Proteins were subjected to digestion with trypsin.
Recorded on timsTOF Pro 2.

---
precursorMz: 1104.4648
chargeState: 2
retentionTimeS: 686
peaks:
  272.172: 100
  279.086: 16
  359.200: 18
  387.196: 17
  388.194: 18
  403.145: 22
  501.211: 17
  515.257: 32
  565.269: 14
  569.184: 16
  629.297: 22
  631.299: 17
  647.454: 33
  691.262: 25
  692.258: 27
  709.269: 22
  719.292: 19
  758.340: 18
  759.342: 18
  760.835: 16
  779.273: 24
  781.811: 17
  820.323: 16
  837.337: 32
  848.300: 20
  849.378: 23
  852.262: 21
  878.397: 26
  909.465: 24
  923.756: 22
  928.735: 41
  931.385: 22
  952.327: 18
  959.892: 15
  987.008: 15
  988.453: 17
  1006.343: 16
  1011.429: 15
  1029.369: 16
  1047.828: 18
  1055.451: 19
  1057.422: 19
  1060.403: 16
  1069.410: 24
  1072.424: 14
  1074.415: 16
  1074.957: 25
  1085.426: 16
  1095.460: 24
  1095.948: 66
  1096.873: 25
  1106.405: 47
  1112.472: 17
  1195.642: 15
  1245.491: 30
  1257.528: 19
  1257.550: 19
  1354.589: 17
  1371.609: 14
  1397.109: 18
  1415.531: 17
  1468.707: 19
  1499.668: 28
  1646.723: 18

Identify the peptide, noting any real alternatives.
GTDSSNFQNQENQENQDPR (secure)

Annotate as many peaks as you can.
[(272.17, "y2 +PR"), (387.20, "y3 +D"), (515.26, "y4 +Q"), (629.30, "y5 +N"), (758.34, "y6 +E"), (1257.55, "y10"), (1371.61, "y11 +N"), (1499.67, "y12 +Q"), (1646.72, "y13 +F"), (709.27, "b7"), (837.34, "b8 +Q"), (1112.47, "y9-NH3"), (1354.59, "y11-NH3"), (691.26, "b7-H2O"), (692.26, "b7-NH3"), (820.32, "b8-NH3"), (1095.46, "prec-H2O 2+"), (1095.95, "prec-NH3 2+")]

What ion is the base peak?
The ion y2 gives the peak at m/z 272.172; it corresponds to the last 2 residues (PR), charge 1+.

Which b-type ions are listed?
b7 and b8.

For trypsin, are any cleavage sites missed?
No missed sites.

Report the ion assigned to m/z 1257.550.
m/z 1257.550 is due to y10, that is, the last 10 residues (QENQENQDPR), charge 1+.